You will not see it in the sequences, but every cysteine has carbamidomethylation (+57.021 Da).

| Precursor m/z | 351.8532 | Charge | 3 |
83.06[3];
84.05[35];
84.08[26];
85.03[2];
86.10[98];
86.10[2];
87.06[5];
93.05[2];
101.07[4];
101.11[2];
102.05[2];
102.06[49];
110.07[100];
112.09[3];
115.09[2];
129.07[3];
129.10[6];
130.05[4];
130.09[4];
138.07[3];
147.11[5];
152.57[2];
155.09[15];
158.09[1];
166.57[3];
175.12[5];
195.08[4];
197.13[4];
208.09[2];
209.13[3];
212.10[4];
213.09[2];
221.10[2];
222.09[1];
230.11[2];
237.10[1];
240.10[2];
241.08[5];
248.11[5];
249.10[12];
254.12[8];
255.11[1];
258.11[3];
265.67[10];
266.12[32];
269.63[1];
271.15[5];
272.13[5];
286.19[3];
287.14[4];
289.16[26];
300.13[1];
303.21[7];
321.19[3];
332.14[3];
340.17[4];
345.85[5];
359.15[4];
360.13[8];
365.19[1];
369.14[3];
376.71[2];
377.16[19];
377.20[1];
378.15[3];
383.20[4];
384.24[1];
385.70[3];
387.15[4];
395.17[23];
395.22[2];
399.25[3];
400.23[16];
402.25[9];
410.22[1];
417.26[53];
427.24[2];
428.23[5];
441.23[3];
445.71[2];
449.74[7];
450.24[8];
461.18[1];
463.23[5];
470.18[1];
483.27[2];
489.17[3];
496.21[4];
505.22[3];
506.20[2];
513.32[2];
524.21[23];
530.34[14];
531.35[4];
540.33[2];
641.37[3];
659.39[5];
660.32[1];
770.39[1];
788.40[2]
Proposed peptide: HQEEINRK (99%)
Modified residues: none | Elemental formula: C43H72N16O15 | Calculated monoisotopic mass: 1052.5363 Da | Intensity explained: 75% | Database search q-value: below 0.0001 | Order not fixed by the main ion series: H1-Q2
Ions assigned: immonium H 110.07 | immonium L/I 86.10 | y3 417.26 | immonium E 102.06 | immonium E-H2O 84.05 | b2 266.12 | immonium K-NH3 84.08 | b4 524.21 | b3 395.17 | b3-H2O 377.16 | y3-NH3 400.23 | y4 530.34 | b2-NH3 249.10 | y4^2+ 265.67 | y7-NH3^2+ 450.24 | y2 303.21 | y7-H2O^2+ 449.74 | y1-H2O 129.10 | immonium N 87.06 | y1 147.11 | b2-H2O 248.11 | y5 659.39 | NR internal 271.15 | precursor-H2O^3+ 345.85 | y1-NH3 130.09 | a4 496.21 | immonium Q 101.07 | QEE internal 387.15 | QEE-H2O internal 369.14 | QE internal 258.11 | y5-H2O^2+ 321.19 | y2-NH3 286.19 | immonium R-NH3 112.09 | y3-H2O 399.25 | y3^2+ 209.13 | y5-H2O 641.37 | QE-H2O internal 240.10 | b4-H2O 506.20 | QE-CO internal 230.11 | b7-NH3^2+ 445.71 | immonium K 101.11 | INR internal 384.24

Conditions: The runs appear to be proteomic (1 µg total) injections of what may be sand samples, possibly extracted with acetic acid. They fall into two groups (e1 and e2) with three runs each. Digestion protease: trypsin. The spectra were recorded with HCD fragmentation.